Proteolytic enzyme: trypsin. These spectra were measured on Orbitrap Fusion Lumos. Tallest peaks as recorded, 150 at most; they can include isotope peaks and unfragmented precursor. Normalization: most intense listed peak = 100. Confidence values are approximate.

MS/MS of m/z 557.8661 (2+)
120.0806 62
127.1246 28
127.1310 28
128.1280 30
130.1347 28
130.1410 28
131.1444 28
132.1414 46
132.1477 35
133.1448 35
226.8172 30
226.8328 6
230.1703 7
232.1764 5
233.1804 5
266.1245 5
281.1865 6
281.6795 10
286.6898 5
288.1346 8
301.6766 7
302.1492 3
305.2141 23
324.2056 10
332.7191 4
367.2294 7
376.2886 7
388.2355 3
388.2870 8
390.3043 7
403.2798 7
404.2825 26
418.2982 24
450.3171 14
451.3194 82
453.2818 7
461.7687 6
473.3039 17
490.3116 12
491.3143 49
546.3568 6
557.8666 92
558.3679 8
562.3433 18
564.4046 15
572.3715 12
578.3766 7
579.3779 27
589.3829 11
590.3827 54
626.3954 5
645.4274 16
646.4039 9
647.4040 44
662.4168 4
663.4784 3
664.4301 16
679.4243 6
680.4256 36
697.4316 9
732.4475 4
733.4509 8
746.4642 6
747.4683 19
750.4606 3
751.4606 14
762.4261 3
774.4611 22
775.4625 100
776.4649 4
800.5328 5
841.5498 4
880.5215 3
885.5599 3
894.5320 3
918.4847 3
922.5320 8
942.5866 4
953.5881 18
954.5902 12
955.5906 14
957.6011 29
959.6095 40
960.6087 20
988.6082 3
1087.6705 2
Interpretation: (+304.21)-LAGVPVVR (0.90)
Mods: a TMTpro tag on the N-terminus
Chemical formula: C45[13C]7H92N12[15N]2O12
Calculated monoisotopic mass: 1113.7195 Da
Backbone bonds with an ion: 5 of 7
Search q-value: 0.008
Stretches of unproven order: P5-V6, V7-R8
Matched peaks: 626.40 y6, 697.43 y7 +A, 418.30 b1 +(+304.21)-L, 546.36 b3 +AG, 645.43 b4 +V, 841.55 b6 +PV, 453.28 y4-NH3, 390.30 a1, 557.87 p^2, 305.21 tag ion, 127.12 reporter ion, 127.13 reporter ion, 128.13 reporter ion, 130.13 reporter ion, 130.14 reporter ion, 131.14 reporter ion, 132.14 reporter ion, 132.15 reporter ion, 133.14 reporter ion, 558.37 p^2 iso1